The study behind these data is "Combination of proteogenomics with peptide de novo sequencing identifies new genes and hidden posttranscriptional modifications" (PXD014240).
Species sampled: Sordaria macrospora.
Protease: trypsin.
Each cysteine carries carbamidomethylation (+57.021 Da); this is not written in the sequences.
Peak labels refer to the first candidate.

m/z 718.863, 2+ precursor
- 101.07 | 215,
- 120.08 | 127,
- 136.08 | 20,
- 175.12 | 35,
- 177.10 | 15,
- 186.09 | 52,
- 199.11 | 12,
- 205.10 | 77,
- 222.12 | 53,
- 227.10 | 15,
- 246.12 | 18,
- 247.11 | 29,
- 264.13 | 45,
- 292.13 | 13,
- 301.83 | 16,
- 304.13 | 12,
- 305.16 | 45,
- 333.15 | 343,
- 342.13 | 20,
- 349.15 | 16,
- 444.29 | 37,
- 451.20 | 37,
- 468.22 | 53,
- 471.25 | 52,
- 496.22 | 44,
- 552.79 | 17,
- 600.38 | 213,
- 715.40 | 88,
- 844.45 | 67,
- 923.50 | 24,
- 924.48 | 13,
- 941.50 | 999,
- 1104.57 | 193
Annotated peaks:
y1+	175.12
y4+	444.29
y6+	600.38
y7+	715.40
y8+	844.45
y9+	941.50
y9++	471.25
y10+	1104.57
y10++	552.79
b2+	205.10
b3+	333.15
b4+	496.22
y9-H2O+	923.50
y9-NH3+	924.48
a2+	177.10
a3+	305.16
a4+	468.22
internal GQ	186.09
internal PE-CO	199.11
internal PE	227.10
internal QY-CO	264.13
internal QY	292.13
internal PED	342.13
internal GQY	349.15
imm(F)	120.08
imm(Y)	136.08
Leading candidate: FGQYPEDGVGLVR (secure, 99%)
Monoisotopic mass: 1435.7096 Da
Matched intensity: 87%
Backbone bonds with an ion: 8 of 12
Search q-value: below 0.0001
Protein match: Peptide hydrolase (SMACR_04453, A0A8S9A121)
Protein's organism: Sordaria macrospora
Observed mass: 1435.711 Da